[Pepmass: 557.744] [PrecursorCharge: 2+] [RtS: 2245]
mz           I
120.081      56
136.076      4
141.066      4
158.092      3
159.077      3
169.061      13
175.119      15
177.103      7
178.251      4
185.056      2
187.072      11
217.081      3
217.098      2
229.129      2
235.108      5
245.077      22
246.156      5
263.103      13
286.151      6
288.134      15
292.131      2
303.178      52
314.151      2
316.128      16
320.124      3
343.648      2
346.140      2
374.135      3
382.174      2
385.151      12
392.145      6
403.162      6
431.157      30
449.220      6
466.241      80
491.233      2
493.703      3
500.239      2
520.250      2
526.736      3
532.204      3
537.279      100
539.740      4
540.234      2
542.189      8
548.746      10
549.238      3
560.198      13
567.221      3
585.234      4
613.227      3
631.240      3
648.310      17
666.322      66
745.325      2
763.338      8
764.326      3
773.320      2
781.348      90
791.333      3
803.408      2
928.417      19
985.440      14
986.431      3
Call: EGFDEAYGAR (prob. 99%)
Modified residues: none; Backbone bonds with an ion: 9 of 9; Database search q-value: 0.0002; Observed mass: 1113.473 Da; Stretches of unproven order: none
Peak identities: 175.119 -> y1 | 246.156 -> y2 | 303.178 -> y3 | 466.241 -> y4 | 537.279 -> y5 | 666.322 -> y6 | 781.348 -> y7 | 928.417 -> y8 | 985.440 -> y9 | 187.072 -> b2 | 158.092 -> y1-NH3 | 229.129 -> y2-NH3 | 286.151 -> y3-NH3 | 449.220 -> y4-NH3 | 520.250 -> y5-NH3 | 648.310 -> y6-H2O | 763.338 -> y7-H2O | 764.326 -> y7-NH3 | 382.174 -> y7-H2O++ | 169.061 -> b2-H2O | 316.128 -> b3-H2O | 431.157 -> b4-H2O | 560.198 -> b5-H2O | 631.240 -> b6-H2O | 159.077 -> a2 | 217.081 -> int(DE-CO) | 235.108 -> int(AY) | 245.077 -> int(DE) | 263.103 -> int(FD) | 292.131 -> int(AYG) | 320.124 -> int(GFD) | 374.135 -> int(FDE-H2O) | 392.145 -> int(FDE) | 120.081 -> immonium F | 136.076 -> immonium Y

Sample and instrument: The sample derives from Moorella thermoacetica ATCC 39073. Sample details: strain: ATCC 39073. Digestion protease: trypsin. Instrument: Orbitrap Fusion Lumos, HCD.